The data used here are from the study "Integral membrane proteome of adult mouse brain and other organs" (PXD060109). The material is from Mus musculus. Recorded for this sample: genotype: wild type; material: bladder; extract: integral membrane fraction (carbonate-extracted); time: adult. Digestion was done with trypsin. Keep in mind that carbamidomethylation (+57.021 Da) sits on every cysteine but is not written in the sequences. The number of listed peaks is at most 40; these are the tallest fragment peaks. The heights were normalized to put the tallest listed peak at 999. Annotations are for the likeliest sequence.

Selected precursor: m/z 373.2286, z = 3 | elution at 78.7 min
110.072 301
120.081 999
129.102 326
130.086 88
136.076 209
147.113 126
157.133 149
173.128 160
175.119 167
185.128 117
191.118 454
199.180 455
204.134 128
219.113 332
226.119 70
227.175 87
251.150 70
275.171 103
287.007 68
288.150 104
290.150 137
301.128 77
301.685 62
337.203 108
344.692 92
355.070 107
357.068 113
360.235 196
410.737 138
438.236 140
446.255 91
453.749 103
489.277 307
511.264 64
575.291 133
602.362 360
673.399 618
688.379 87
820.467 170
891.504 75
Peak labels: Imm-F at 120.081; internal-IA-CO at 157.133; y1 at 175.119; internal-IA at 185.128; internal-AF-CO at 191.118; a2 at 199.180; internal-AF at 219.113; b2 at 227.175; internal-AFA at 290.150; y5 2+ at 301.685; y6 2+ at 337.203; y3 at 360.235; y7 2+ at 410.737; y8 2+ at 446.255; y4 at 489.277; y5 at 602.362; y6 at 673.399; y7 at 820.467; y8 at 891.504
Top candidate: IIAFALEGKR
Certainty: 99%
Modified residues: none; Molecular formula: C52H88N14O13; Monoisotopic mass: 1116.6655 Da; Share of listed intensity explained: 65%; Backbone bonds with an ion: 7 of 9; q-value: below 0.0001; Neutral mass: 1116.664 Da